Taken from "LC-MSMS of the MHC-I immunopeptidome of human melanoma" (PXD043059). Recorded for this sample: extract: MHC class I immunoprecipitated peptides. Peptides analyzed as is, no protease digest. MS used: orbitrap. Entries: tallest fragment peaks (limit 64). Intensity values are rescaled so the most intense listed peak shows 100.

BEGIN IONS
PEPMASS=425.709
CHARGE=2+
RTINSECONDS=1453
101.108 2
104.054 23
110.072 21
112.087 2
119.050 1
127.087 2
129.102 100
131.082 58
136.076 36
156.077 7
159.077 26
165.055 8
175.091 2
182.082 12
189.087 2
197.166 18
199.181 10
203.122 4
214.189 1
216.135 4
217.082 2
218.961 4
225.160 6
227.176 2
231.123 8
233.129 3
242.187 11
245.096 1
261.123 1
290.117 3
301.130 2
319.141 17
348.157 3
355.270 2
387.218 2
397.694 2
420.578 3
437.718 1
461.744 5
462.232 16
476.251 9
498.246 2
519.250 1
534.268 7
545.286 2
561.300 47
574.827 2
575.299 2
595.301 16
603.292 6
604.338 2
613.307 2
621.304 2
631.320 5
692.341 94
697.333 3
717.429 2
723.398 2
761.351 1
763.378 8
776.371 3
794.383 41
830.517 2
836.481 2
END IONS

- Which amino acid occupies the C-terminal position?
  Residue: alanine (A).

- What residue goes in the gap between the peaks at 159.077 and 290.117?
  The residue mass of methionine (M) is 131.040, which matches the gap of 131.040.

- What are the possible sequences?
  SAMVRSEA, probability 0.99

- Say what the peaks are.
  y6 = 692.341, a2 = 131.082, y5 = 561.300, b2 = 159.077, imm(M) = 104.054, y4 = 462.232, y7 = 763.378, b3 = 290.117, b5 = 545.286, SE internal = 217.082, MVR internal = 387.218, SE-CO internal = 189.087, imm(R-NH3) = 112.087
Looks chimeric with: KIIKPYSKHY, charge 3, m/z 426.25; its peaks: y1 = 182.082, b2 = 242.187, y2 = 319.141, b3 = 355.270, y4 = 534.268, y5 = 697.333, y6 = 794.383, b7 = 830.517